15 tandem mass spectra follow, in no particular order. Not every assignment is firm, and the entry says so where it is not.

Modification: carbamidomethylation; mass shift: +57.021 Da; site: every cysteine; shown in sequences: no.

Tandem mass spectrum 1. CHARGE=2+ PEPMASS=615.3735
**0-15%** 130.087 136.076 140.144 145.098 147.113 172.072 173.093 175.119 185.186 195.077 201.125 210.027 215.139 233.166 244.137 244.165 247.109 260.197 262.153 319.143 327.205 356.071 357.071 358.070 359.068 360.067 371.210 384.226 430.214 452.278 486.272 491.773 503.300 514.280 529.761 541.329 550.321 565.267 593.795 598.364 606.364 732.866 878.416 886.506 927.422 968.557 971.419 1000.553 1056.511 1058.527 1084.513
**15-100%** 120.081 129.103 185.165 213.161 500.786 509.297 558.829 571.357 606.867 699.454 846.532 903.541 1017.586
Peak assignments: 175.119 y1 +R, 262.153 y2 +S, 571.357 y5 +PLV, 699.454 y6 +K, 846.532 y7 +F, 903.541 y8 +G, 452.278 y8²⁺, 1017.586 y9 +N, 509.297 y9²⁺, 558.829 y10²⁺ +V, 213.161 b2 +LV, 327.205 b3 +N, 384.226 b4 +G, 244.137 y2-H2O, 886.506 y8-NH3, 1000.553 y9-NH3, 500.786 y9-NH3²⁺, 550.321 y10-NH3²⁺, 185.165 a2, 606.364 p-H2O²⁺, 606.867 p-NH3²⁺, 172.072 int(NG), 319.143 int(NGF), 120.081 F immonium
Sequence: LVNGFKPLVSR
ID confidence: near certain, 99%
Calculated monoisotopic mass: 1228.7292 Da; Backbone bonds with an ion: 8 of 10; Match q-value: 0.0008; Measured neutral mass: 1228.732 Da

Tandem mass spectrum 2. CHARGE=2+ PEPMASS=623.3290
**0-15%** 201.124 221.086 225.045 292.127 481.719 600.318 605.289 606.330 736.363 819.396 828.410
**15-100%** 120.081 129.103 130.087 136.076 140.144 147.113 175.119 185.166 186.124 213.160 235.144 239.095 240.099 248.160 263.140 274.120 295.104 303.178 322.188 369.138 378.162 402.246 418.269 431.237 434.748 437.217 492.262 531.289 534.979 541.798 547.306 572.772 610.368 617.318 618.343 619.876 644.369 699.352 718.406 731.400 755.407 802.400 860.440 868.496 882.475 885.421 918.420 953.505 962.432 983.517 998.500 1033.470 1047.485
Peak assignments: 147.113 y1 +K, 248.160 y2 +T, 418.269 y4 +GI, 547.306 y5 +E, 618.343 y6 +A, 755.407 y7 +H, 868.496 y8 +I, 434.748 y8²⁺, 983.517 y9 +D, 492.262 y9²⁺, 541.798 y10²⁺ +V, 263.140 b2 +YV, 378.162 b3 +D, 699.352 b6 +IHA, 885.421 b8 +EG, 998.500 b9 +I, 129.103 y1-H2O, 130.087 y1-NH3, 235.144 a2, 322.188 int(IHA), 437.217 int(DIHA), 136.076 Y immonium
Sequence: YVDIHAEGITK
ID confidence: near certain, 99%
Calculated monoisotopic mass: 1244.6401 Da; Backbone bonds with an ion: 10 of 10; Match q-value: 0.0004; Measured neutral mass: 1244.643 Da

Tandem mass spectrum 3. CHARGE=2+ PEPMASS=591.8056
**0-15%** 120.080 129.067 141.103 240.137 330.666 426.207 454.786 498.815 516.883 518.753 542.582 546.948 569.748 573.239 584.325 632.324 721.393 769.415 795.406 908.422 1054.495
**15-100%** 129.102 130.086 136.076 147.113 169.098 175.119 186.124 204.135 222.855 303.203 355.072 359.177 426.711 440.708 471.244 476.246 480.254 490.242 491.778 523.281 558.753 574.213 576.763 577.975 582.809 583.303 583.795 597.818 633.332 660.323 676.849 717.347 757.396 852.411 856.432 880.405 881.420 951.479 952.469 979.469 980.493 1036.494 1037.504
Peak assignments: 147.113 y1 +K, 204.135 y2 +G, 303.203 y3 +V, 523.281 y5 +GY, 757.396 y7 +PH, 426.207 b4, 660.323 b6 +PH, 330.666 b6²⁺, 717.347 b7 +G, 359.177 b7²⁺, 880.405 b8 +Y, 440.708 b8²⁺, 979.469 b9 +V, 490.242 b9²⁺, 1036.494 b10 +G, 518.753 b10²⁺, 129.102 y1-H2O, 130.086 y1-NH3, 186.124 y2-H2O, 632.324 a6, 852.411 a8, 951.479 a9, 582.809 p-H2O²⁺, 136.076 Y immonium
Sequence: [Gln->pyro-Glu]-QTGRPHGYVGK
ID confidence: near certain, 99%
Calculated monoisotopic mass: 1181.5942 Da; Backbone bonds with an ion: 6 of 10; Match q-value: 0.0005; Measured neutral mass: 1181.597 Da

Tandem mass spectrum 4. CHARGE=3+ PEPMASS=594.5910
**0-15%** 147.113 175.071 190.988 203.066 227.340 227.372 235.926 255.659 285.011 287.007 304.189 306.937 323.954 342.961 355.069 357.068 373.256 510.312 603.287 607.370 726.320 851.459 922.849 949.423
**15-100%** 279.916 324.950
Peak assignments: 373.256 y3 +VVR, 510.312 y4 +H, 255.659 y4²⁺, 607.370 y5 +P, 304.189 y5²⁺, 726.320 y12²⁺, 203.066 b2 +DS, 949.423 y8-NH3, 175.071 a2
Sequence: DSQCSHTDDEPHVVR
ID confidence: very likely, 90%
Calculated monoisotopic mass: 1780.7435 Da; Backbone bonds with an ion: 5 of 14; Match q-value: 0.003; Measured neutral mass: 1780.751 Da

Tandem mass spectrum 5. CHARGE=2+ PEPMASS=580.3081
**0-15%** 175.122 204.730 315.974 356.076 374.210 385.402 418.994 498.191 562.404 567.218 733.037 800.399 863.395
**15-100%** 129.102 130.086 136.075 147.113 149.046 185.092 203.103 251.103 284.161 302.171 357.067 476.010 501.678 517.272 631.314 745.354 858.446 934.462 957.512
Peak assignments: 175.122 y1 +R, 517.272 y5, 631.314 y6 +N, 745.354 y7 +N, 858.446 y8 +L, 957.512 y9 +V, 203.103 b2 +TT, 302.171 b3 +V, 185.092 b2-H2O, 284.161 b3-H2O
Sequence: TTVLNNPTGSR
ID confidence: near certain, 99%
Calculated monoisotopic mass: 1158.5993 Da; Backbone bonds with an ion: 6 of 10; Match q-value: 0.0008; Measured neutral mass: 1158.602 Da

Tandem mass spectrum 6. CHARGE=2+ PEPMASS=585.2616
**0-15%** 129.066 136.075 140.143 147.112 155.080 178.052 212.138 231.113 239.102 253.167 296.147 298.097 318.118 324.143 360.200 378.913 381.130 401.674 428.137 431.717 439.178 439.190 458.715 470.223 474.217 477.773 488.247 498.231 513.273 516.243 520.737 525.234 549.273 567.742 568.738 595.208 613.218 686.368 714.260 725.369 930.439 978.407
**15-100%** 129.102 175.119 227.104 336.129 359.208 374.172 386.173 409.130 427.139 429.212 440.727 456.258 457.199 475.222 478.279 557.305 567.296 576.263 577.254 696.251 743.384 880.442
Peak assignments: 175.119 y1 +R, 359.208 y3 +PS, 456.258 y4 +P, 557.305 y5 +T, 743.384 y6 +W, 880.442 y7 +H, 440.727 y7²⁺, 520.737 y8²⁺ +C, 427.139 b3 +ECH, 613.218 b4 +W, 714.260 b5 +T, 725.369 y6-H2O, 431.717 y7-H2O²⁺, 409.130 b3-H2O, 595.208 b4-H2O, 696.251 b5-H2O, 576.263 p-H2O²⁺, 298.097 int(CH), 324.143 int(HW)
Sequence: ECHWTPPSR
ID confidence: near certain, 99%
Calculated monoisotopic mass: 1168.5084 Da; Backbone bonds with an ion: 7 of 8; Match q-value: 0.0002; Measured neutral mass: 1168.509 Da

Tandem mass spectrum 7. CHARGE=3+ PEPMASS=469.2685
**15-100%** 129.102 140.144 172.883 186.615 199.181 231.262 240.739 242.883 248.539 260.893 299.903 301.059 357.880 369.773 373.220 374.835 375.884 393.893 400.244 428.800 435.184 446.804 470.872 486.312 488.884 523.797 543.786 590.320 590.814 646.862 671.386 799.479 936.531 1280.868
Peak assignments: 373.220 y3 +PTR, 486.312 y4 +L, 671.386 y6 +GQ, 799.479 y7 +K, 400.244 y7²⁺, 936.531 y8 +H, 590.320 y10²⁺ +DQ, 646.862 y11²⁺ +L, 523.797 y9-H2O²⁺, 199.181 a2
Sequence: LLDQHKGQLPTR
ID confidence: near certain, 99%
Calculated monoisotopic mass: 1404.7837 Da; Backbone bonds with an ion: 7 of 11; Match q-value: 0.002; Measured neutral mass: 1404.784 Da

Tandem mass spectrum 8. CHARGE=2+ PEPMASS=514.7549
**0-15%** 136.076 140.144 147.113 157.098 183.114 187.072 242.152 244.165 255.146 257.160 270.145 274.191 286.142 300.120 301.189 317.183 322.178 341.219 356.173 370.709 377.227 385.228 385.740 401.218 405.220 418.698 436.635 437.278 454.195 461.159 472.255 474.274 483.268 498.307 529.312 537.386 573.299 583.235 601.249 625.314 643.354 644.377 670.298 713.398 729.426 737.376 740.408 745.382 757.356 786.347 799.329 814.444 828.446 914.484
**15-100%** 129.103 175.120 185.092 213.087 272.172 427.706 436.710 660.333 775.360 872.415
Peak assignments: 175.120 y1 +R, 272.172 y2 +P, 401.218 y3 +E, 472.255 y4 +A, 573.299 y5 +T, 660.333 y6 +S, 775.360 y7 +D, 872.415 y8 +P, 436.710 y8²⁺, 157.098 b2 +GV, 255.146 y2-NH3, 757.356 y7-H2O, 427.706 y8-H2O²⁺, 129.103 a2, 185.092 int(PD-CO), 213.087 int(PD), 300.120 int(PDS), 601.249 int(PDSTAE)
Sequence: GVPDSTAEPR
ID confidence: near certain, 99%
Calculated monoisotopic mass: 1027.4934 Da; Backbone bonds with an ion: 8 of 9; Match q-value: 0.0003; Measured neutral mass: 1027.495 Da

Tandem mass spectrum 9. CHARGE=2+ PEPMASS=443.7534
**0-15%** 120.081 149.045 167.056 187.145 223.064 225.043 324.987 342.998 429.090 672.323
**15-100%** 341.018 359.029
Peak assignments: no assignments
Sequence: GADLELLR
ID confidence: toss-up, 60%
Measured neutral mass: 885.492 Da

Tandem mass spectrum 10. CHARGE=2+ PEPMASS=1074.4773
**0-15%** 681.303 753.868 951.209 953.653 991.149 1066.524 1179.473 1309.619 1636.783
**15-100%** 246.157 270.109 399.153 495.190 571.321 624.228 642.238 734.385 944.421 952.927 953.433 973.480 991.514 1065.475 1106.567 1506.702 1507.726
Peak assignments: 246.157 y2 +AR, 571.321 y5 +PLD, 734.385 y6 +Y, 991.514 y9 +SGL, 1106.567 y10 +D, 1506.702 y14, 753.868 y14²⁺, 952.927 y18²⁺, 642.238 b6, 944.421 y18-NH3²⁺, 495.190 b5-H2O, 624.228 b6-H2O, 1065.475 p-H2O²⁺, 270.109 int(DPG), 399.153 int(PGDE), 953.433 y18²⁺ M+1
Sequence: QDPGDEPTSDDSGLYPLDAR
ID confidence: very likely, 90%
Calculated monoisotopic mass: 2146.9291 Da; Backbone bonds with an ion: 7 of 19; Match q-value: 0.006; Measured neutral mass: 2146.940 Da

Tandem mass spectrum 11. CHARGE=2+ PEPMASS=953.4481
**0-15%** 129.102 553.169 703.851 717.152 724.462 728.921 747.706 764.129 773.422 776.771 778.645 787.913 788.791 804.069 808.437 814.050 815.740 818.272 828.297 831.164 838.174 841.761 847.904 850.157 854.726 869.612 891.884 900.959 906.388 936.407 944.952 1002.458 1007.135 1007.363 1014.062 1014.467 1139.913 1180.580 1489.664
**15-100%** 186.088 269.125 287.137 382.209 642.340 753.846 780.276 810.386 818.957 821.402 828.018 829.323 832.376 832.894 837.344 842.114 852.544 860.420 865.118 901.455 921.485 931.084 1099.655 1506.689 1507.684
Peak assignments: 1180.580 y11, 1506.689 y15, 753.846 y15²⁺, 810.386 y16²⁺ +L, 186.088 b2 +NA, 287.137 b3 +T, 129.102 y1-H2O, 1489.664 y15-NH3, 269.125 b3-H2O, 382.209 b4-H2O, 944.952 p-NH3²⁺, 1507.684 y15 M+1
Sequence: NATLPGGDIDGDRDGYAAK
ID confidence: toss-up, 60%
Measured neutral mass: 1904.882 Da

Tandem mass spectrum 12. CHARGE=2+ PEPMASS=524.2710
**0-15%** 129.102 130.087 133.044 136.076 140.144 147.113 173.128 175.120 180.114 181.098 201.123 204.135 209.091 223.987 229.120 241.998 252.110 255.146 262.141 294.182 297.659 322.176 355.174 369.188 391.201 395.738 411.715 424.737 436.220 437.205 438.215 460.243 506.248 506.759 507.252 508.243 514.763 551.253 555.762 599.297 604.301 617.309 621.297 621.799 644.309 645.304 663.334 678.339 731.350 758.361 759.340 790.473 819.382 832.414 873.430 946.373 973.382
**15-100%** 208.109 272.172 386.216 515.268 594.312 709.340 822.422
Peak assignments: 175.120 y1 +R, 272.172 y2 +P, 386.216 y3 +N, 262.141 y4²⁺ +H, 594.312 y5 +A, 297.659 y5²⁺, 709.340 y6 +D, 355.174 y6²⁺, 822.422 y7 +L, 411.715 y7²⁺, 460.243 y8²⁺ +P, 873.430 b8, 255.146 y2-NH3, 369.188 y3-NH3, 506.248 y4-NH3, 208.109 b2-H2O, 209.091 b2-NH3, 322.176 b3-NH3, 436.220 b4-H2O, 437.205 b4-NH3, 508.243 b5-NH3, 645.304 b6-NH3, 758.361 b7-H2O, 759.340 b7-NH3, 515.268 p-H2O²⁺, 201.123 int(LD-CO), 229.120 int(LD), 252.110 int(HN)
Sequence: QPLDAHNPR
ID confidence: near certain, 99%
Calculated monoisotopic mass: 1046.5257 Da; Backbone bonds with an ion: 8 of 8; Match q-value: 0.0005; Measured neutral mass: 1046.527 Da

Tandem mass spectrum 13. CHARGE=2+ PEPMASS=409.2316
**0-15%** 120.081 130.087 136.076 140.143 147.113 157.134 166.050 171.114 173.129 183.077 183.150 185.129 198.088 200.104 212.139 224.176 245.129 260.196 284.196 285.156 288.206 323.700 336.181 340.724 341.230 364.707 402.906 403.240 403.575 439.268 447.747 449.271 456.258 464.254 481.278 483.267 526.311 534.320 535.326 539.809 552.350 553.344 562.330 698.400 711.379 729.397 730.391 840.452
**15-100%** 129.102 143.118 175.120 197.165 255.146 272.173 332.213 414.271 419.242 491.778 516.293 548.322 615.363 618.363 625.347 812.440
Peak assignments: 147.113 y1 +K, 260.196 y2 +L, 414.271 y4 +PG, 618.363 y6 +GF, 200.104 b2 +AQ, 129.102 y1-H2O, 130.087 y1-NH3, 729.397 y7-NH3, 183.077 b2-NH3, 120.081 F immonium
Sequence: AQGFPGLK
ID confidence: very likely, 90%
Calculated monoisotopic mass: 816.4494 Da; Backbone bonds with an ion: 4 of 7; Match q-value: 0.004; Measured neutral mass: 816.449 Da

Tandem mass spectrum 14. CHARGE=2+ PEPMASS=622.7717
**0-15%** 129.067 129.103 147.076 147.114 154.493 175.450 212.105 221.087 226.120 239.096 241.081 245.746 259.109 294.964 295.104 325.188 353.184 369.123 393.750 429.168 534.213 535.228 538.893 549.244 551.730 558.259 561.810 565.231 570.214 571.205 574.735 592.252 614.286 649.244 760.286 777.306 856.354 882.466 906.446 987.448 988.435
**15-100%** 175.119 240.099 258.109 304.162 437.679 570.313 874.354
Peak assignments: 175.119 y1 +R, 304.162 y2 +E, 534.213 y4 +DD, 649.244 y5 +D, 777.306 y6 +Q, 874.354 y7 +P, 437.679 y7²⁺, 987.448 y8 +I, 558.259 y9²⁺ +Q, 258.109 b2 +EQ, 760.286 y6-NH3, 856.354 y7-H2O, 429.168 y7-NH3²⁺, 549.244 y9-H2O²⁺, 240.099 b2-H2O, 241.081 b2-NH3, 353.184 b3-H2O, 226.120 int(PQ)
Sequence: EQIPQDDDER
ID confidence: near certain, 99%
Calculated monoisotopic mass: 1243.5317 Da; Backbone bonds with an ion: 8 of 9; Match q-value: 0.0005; Measured neutral mass: 1243.529 Da

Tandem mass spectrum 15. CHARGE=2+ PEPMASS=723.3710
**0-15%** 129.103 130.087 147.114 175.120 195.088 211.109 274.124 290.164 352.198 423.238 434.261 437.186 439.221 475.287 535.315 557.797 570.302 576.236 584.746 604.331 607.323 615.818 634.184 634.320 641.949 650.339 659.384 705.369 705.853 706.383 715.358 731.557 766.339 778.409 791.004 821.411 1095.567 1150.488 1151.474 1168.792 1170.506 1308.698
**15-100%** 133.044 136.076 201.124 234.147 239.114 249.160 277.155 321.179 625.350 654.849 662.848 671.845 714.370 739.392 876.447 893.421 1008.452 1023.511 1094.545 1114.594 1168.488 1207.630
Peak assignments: 175.120 y1 +R, 625.350 y6, 739.392 y7 +N, 876.447 y8 +H, 1023.511 y9 +F, 1094.545 y10 +A, 1207.630 y11 +L, 604.331 y11²⁺, 1308.698 y12 +T, 654.849 y12²⁺, 239.114 b2 +HT, 352.198 b3 +L, 423.238 b4 +A, 570.302 b5 +F, 821.411 b7 +HN, 714.370 p-H2O²⁺
Sequence: HTLAFHNPQGAPR
ID confidence: near certain, 99%
Calculated monoisotopic mass: 1444.7324 Da; Backbone bonds with an ion: 8 of 12; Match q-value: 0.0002; Measured neutral mass: 1444.727 Da

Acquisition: Protein cleavage by trypsin. MS2 spectra: HCD, acquired on LTQ Orbitrap Elite.